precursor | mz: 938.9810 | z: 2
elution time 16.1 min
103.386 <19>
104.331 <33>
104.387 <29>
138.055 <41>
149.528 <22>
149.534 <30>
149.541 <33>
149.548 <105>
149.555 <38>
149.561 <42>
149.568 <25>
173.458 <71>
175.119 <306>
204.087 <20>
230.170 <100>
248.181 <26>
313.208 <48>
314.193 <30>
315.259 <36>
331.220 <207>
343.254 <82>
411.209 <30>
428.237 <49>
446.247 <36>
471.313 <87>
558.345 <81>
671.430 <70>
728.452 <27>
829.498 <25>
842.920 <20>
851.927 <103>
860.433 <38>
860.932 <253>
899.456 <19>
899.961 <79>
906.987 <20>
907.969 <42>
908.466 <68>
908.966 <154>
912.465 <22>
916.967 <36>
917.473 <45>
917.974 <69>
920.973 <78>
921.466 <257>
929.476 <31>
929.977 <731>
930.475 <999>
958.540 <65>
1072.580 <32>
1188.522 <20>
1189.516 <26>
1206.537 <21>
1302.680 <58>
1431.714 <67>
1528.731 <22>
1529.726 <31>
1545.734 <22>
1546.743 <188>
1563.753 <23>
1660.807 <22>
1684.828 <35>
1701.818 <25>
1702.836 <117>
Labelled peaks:
  175.119 y1+ +R
  331.220 y2+ +R
  446.247 y3+ +N[Deamidated]
  1206.537 y10+
  343.254 b1+ +[TMT6plex]-L
  471.313 b2+ +Q
  558.345 b3+ +S
  671.430 b4+ +I
  728.452 b5+ +G
  829.498 b6+ +T
  958.540 b7+ +E
  1072.580 b8+ +N
  1302.680 b10+ +TE
  1431.714 b11+ +E
  1546.743 b12+ +N[Deamidated]
  1702.836 b13+ +R
  851.927 b13++
  313.208 y2-H2O+
  314.193 y2-NH3+
  428.237 y3-H2O+
  1188.522 y10-H2O+
  1189.516 y10-NH3+
  1528.731 b12-H2O+
  1529.726 b12-NH3+
  1684.828 b13-H2O+
  842.920 b13-H2O++
  315.259 a1+
  929.977 precursor-H2O++
  930.475 precursor-NH3++
  230.170 whole tag
Candidate: [TMT6plex]-LQSIGTENTEEN[Deamidated]RR
Probability: 99%
PTMs: a TMT 6/10/11-plex tag on the N-terminus and deamidation on N12
Formula: C73[13C]4H130N23[15N]O30
Precursor error: -0.8 ppm
Share of listed intensity explained: 67%
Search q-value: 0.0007
Protein's organism: Homo sapiens
Order not fixed by the main ion series: T9-E10

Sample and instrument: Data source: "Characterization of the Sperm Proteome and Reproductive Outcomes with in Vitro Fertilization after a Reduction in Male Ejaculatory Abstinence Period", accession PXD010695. The sample was prepared from Homo sapiens. Proteolysis: trypsin. The fragmentation method was HCD, and the measurements were made on Orbitrap Fusion.